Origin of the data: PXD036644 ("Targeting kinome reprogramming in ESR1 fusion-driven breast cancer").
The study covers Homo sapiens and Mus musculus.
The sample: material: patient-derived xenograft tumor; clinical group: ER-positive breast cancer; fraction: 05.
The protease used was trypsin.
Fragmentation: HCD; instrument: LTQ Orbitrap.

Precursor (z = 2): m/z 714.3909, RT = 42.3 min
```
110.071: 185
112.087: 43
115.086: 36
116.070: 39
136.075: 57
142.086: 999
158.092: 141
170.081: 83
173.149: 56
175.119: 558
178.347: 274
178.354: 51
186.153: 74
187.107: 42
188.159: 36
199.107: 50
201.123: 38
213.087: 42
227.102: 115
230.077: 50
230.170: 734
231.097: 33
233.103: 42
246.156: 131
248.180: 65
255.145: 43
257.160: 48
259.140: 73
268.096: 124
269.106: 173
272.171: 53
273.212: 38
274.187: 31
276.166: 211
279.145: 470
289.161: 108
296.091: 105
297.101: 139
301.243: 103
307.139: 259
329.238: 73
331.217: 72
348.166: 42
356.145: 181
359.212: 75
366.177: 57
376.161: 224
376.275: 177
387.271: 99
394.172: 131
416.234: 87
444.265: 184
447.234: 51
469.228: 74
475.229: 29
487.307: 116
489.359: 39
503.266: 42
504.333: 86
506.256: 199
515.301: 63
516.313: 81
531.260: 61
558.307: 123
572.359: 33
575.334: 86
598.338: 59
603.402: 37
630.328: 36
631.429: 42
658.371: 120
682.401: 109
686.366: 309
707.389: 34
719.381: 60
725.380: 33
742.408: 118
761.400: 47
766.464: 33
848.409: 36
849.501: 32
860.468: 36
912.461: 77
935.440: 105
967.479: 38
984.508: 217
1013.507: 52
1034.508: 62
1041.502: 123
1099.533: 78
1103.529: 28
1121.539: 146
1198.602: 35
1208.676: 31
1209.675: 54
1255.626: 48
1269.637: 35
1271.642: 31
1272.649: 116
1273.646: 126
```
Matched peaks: y1 175.119, y2 274.187, y3 387.271, y4 516.313, y6 742.408, y8 984.508, y9 1099.533, b1 329.238, b2 444.265, b3 558.307, b4 686.366, b6 912.461, b7 1041.502, y1-17 158.092, y2-17 257.160, y6-17 725.380, y8-17 967.479, a1 301.243, a4 658.371, a7 1013.507, PEE internal 356.145, PEEL internal 469.228, R-17 immonium 112.087, cleaved tag 230.170
Top hit: [TMT6plex]-VDNQPEELVR
Certainty: 0.90
Alternative assignments: none
Chemical formula: C58[13C]4H103N16[15N]O21 | Calculated monoisotopic mass: 1426.7619 Da | Precursor error: +3.7 ppm | Share of listed intensity explained: 33% | Bond coverage: 8 of 9 | Precursor neutral mass: 1426.767 Da | Order taken from the database: P5-E6